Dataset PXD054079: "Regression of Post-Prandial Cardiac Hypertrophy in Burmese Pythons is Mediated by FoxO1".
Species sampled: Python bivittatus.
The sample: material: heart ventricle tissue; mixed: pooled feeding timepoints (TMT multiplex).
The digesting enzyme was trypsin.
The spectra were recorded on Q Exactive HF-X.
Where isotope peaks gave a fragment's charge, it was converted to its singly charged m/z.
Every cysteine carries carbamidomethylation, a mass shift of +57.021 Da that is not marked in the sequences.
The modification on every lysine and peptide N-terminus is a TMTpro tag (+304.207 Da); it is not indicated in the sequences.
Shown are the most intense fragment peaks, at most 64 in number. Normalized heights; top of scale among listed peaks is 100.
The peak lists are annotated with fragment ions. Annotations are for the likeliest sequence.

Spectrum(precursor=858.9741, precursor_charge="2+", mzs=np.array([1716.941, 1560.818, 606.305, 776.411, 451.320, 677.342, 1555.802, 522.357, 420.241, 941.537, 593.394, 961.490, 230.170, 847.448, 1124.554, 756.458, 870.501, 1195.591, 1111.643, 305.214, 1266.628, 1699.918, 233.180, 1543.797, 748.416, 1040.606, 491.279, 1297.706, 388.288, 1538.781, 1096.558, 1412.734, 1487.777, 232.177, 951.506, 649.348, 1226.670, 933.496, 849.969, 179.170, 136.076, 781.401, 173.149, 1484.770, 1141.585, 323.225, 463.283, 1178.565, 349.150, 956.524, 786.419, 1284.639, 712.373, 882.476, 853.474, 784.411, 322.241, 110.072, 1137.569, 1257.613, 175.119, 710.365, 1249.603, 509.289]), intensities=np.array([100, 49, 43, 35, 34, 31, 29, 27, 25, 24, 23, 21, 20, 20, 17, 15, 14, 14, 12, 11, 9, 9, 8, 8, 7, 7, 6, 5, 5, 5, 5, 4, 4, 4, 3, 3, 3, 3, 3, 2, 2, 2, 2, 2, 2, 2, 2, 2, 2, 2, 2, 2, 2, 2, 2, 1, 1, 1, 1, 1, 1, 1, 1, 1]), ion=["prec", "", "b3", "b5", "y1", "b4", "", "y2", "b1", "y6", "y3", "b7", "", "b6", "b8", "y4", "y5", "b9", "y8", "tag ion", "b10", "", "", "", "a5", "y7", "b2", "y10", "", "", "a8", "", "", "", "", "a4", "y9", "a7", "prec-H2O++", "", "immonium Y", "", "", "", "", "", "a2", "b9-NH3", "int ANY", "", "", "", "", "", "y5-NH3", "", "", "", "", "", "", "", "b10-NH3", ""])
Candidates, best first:
1. DADAVANYAAK: very strong
Modified residues: only the fixed ones | Calculated mass: 1715.9339 Da | Precursor mass error: -0.2 ppm | Backbone bonds with an ion: 10 of 10 | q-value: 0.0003 | Protein: NEDD8-activating enzyme E1 regulatory subunit (NAE1, A0A9F5IQQ4) | Location: 351-361